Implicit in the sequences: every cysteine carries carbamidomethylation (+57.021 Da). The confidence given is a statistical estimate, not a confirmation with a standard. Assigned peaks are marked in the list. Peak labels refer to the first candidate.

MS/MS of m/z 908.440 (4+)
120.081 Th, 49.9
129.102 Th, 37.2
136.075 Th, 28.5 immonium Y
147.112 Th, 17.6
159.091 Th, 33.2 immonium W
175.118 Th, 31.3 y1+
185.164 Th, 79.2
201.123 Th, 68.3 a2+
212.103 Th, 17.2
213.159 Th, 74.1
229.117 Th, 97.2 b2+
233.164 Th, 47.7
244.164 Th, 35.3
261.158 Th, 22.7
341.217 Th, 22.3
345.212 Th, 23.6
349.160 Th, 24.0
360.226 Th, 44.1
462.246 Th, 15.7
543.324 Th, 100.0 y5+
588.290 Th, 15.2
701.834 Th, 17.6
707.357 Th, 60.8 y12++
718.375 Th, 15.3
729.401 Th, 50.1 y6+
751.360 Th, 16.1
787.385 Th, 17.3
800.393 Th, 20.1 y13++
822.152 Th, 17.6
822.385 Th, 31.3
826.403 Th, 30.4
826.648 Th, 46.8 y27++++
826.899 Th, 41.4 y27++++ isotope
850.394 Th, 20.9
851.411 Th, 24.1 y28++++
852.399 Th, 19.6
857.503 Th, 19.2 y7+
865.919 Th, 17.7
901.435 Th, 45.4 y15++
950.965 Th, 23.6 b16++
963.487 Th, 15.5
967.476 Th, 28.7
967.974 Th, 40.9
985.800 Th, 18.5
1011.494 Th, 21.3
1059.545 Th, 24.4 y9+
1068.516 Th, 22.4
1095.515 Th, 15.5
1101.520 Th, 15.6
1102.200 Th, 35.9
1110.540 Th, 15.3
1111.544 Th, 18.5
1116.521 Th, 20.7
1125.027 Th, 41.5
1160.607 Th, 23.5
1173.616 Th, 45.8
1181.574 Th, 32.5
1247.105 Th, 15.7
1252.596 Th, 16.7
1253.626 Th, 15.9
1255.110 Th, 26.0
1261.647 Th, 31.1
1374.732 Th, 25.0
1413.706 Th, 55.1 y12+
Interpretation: DLVPN(deam)HLSYYLYNHVAMWPEQSDKWPTAVR
Certainty: 0.40
Alternative assignments: DLVPNHLSYYLYN(deam)HVAMWPEQSDKWPTAVR, probability 0.40; DLVPNHLSYYLYNHVAMWPEQSDKWPTAVR as its M+1 isotope, probability 0.10
Taxon: Homo sapiens
Precursor neutral mass: 3629.731 Da

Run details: The biological source of the sample is Homo sapiens. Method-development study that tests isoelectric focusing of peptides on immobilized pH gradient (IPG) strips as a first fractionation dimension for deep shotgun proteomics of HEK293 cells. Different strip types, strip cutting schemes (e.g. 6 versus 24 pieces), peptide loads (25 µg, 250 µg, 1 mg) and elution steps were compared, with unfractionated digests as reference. Sample details: run type: fraction series; strain: HEK293; material: cells; dose: 1 mg peptide; fraction: 04. Digestion: trypsin. The experiment used HCD for fragmentation.